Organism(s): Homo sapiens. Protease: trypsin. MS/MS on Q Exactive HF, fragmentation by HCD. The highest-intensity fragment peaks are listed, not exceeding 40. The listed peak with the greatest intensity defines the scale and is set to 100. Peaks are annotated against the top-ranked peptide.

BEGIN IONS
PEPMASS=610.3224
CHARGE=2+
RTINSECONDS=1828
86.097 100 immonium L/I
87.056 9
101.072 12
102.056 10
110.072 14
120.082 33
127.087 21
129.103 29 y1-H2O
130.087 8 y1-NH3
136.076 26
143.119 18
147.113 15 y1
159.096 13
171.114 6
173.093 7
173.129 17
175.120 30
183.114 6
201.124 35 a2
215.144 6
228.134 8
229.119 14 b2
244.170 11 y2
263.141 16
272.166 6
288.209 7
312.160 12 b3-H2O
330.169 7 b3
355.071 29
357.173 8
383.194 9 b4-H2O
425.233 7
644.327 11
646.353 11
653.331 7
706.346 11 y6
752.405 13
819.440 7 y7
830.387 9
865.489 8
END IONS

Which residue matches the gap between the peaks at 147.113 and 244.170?
Taking the difference yields 97.057, in agreement with proline (P), residue mass 97.053.

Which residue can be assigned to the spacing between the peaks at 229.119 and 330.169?
The step is 101.050; threonine (T) has residue mass 101.048 and matches it.

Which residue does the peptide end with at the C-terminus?
K (lysine).

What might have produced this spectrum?
* DLTALSN[+0.9840]M[+15.9949]LPK, probability 95%

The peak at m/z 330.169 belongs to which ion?
mz=330.169; ion=b3; description=the first 3 residues (DLT), charge 1+

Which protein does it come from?
Aminopeptidase N (ANPEP, P15144), residues 242 to 252.